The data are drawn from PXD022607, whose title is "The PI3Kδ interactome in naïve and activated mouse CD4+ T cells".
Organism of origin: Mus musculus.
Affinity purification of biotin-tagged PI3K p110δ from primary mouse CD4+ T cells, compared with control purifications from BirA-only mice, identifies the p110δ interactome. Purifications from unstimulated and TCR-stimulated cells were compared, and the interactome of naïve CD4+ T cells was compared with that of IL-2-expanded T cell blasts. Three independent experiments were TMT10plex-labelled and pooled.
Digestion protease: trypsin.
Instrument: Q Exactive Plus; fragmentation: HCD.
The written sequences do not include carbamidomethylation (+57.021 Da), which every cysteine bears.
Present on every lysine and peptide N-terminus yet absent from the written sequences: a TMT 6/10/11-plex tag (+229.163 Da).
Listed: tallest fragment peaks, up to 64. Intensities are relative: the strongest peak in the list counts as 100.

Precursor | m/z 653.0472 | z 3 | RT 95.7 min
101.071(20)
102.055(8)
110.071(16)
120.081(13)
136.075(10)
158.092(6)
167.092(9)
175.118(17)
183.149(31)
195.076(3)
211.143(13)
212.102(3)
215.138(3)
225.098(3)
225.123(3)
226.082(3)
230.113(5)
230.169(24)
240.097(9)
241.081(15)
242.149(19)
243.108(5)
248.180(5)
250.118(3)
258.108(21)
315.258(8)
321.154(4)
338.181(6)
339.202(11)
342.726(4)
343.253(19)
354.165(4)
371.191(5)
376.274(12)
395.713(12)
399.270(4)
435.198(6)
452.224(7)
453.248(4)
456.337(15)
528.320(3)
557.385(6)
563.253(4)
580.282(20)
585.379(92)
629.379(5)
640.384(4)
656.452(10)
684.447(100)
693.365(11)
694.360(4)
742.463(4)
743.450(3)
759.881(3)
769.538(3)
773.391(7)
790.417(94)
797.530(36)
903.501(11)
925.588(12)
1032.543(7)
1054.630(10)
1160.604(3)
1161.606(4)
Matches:
* ILEVLQELPIQNYR (99%)
Mods: only the fixed ones | Calculated mass: 1956.1247 Da | Precursor error: -2.5 ppm | Matched intensity: 84% | Cleavages seen: 13 of 13 | Protein's organism: Mus musculus | Neutral mass: 1956.120 Da | Stretches of unproven order: none
Marked peaks: b4 at 684.447 | y6 at 790.417 | b3 at 585.379 | b5 at 797.530 | internal LP-CO at 183.149 | cleaved tag at 230.169 | internal QE at 258.108 | y4 at 580.282 | imm. Q at 101.071 | b1 at 343.253 | internal LQ at 242.149 | y1 at 175.118 | b2 at 456.337 | internal LP at 211.143 | b6 at 925.588 | y6 2+ at 395.713 | y5 at 693.365 | internal PIQ at 339.202 | y7 at 903.501 | b7 at 1054.630 | a4 at 656.452 | imm. Y at 136.075 | internal QE-H2O at 240.097 | a1 at 315.258 | imm. E at 102.055 | y8 at 1032.543 | y6-NH3 at 773.391 | y3 at 452.224 | a3 at 557.385 | y2 at 338.181 | y1-NH3 at 158.092 | y3-NH3 at 435.198 | internal QN at 243.108 | internal LQE at 371.191 | internal QE-CO at 230.113 | y2-NH3 at 321.154 | y4-NH3 at 563.253 | y9 isotope at 1161.606 | a5 at 769.538 | y9 at 1160.604